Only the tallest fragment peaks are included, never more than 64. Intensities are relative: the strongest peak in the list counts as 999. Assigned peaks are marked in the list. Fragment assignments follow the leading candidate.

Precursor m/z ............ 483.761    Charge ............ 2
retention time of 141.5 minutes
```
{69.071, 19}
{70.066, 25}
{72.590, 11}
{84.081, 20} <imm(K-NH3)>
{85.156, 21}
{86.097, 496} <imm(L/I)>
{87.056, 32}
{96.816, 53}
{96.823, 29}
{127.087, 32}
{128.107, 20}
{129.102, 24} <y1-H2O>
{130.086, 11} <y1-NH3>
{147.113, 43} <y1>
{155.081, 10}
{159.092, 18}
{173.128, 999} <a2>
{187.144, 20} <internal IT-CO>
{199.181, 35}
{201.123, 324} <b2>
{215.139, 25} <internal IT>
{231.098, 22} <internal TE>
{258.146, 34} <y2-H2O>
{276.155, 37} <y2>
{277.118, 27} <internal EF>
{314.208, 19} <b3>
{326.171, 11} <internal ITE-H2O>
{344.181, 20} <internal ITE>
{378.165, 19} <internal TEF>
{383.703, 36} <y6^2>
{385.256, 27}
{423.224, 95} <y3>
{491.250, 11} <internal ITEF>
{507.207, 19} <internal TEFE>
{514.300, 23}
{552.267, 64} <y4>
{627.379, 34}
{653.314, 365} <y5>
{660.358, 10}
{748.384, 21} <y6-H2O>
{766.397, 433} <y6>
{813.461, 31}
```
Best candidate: SLITEFEK (confidence 0.99)
Mods: none
Theoretical neutral mass: 965.5070 Da
Matched intensity: 88%
Bonds covered: 6 of 7
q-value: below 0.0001

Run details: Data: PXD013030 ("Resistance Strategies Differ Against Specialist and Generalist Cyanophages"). Sample conditions: organism: Synechococcus; treatment: uninfected. Protease: trypsin. Tandem mass spectra were obtained on Q Exactive by means of HCD fragmentation.